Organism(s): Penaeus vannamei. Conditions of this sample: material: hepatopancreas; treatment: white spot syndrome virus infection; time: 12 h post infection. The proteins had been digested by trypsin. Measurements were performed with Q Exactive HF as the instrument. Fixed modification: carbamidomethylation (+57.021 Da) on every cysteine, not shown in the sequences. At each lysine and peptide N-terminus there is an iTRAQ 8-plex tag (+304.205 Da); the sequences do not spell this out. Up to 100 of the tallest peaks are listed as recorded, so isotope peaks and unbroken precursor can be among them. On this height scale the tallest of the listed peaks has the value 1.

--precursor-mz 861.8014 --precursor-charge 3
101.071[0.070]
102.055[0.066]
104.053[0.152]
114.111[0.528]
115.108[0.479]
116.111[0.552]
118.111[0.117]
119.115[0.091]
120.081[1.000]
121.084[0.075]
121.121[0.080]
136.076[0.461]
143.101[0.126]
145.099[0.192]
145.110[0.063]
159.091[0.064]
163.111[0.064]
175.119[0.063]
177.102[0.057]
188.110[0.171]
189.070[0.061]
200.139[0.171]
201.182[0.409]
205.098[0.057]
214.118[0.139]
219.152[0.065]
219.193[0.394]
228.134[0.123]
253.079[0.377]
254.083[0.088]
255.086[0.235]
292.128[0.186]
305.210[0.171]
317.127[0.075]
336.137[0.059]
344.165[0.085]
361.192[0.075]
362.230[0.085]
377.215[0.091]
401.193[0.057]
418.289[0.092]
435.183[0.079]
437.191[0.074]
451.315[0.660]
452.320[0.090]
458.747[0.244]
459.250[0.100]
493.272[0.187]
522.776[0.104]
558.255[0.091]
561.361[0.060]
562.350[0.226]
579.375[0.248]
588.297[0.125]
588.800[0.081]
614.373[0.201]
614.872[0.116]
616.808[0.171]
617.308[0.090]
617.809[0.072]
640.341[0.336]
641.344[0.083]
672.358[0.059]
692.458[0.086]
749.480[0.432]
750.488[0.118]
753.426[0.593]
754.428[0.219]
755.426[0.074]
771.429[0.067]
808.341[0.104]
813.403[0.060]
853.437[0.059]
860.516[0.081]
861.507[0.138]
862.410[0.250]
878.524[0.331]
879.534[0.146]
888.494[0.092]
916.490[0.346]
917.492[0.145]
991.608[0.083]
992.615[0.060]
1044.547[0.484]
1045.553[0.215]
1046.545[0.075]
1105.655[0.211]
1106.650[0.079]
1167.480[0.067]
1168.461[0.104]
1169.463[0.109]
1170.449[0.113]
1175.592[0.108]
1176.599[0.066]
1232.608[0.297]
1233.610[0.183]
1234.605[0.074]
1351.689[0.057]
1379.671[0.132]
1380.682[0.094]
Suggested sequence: GMFLYQMGFVNIEGLQK, firm, 99%
Error: -1.0 ppm
Intensity explained: 61%
Backbone bonds with an ion: 16 of 16
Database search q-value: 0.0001
Organism: Penaeus vannamei
Observed mass: 2582.382 Da
Peptide ends: one end was not made by the enzyme
Identified fragments: 451.315: y1, 753.426: b4, 116.111: reporter ion, 114.111: reporter ion, 1044.547: b6, 115.108: reporter ion, 136.076: imm. Y, 749.480: y4, 916.490: b5, 640.341: b3, 878.524: y5, 1232.608: b8, 579.375: y2, 562.350: y2-NH3, 754.428: b4 isotope, 1045.553: b6 isotope, 1105.655: y7, 493.272: b2, 292.128: internal-YQ, 1233.610: b8 isotope, 200.139: internal-NI-CO, 305.210: tag ion, 104.053: imm. M, 879.534: y5 isotope, 917.492: b5 isotope, 214.118: internal-VN, 1379.671: b9, 228.134: internal-NI, 750.488: y4 isotope, 118.111: reporter ion, 1175.592: b7, 1380.682: b9 isotope, 888.494: a5, 119.115: reporter ion, 452.320: y1 isotope, 692.458: y3, 362.230: b1, 991.608: y6, 641.344: b3 isotope, 121.121: reporter ion, 1106.650: y7 isotope, 317.127: internal-QMG, 1234.605: b8 2nd isotope, 755.426: b4 2nd isotope, 101.071: imm. Q, 1176.599: b7 isotope, 102.055: imm. E, 189.070: internal-MG, 561.361: y2-H2O, 992.615: y6 isotope, 336.137: internal-MGF, 1351.689: a9, 205.098: internal-GF, 177.102: internal-GF-CO